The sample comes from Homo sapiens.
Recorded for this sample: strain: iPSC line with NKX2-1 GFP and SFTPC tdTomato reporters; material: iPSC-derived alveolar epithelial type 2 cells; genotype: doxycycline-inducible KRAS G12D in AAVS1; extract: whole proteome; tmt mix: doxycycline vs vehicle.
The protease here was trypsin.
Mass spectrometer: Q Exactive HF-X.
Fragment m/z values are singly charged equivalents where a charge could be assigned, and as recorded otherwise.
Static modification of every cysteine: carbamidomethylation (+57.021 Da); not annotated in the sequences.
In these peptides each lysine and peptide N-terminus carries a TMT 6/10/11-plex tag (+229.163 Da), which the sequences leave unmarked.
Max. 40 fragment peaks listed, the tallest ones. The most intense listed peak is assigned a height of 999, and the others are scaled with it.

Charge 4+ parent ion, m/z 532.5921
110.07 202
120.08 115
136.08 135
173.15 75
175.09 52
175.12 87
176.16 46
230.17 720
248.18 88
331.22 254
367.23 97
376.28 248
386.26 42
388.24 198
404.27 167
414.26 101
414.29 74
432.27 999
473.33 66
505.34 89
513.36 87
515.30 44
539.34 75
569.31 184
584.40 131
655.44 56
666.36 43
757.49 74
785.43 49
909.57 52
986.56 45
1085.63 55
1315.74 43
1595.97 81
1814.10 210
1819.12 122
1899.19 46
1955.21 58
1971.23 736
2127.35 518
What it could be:
* QGFKFKLNTK (tentative)
Peak identities:
mz,ion
376.28,y1
2127.35,precursor
120.08,F immonium
230.17,tag ion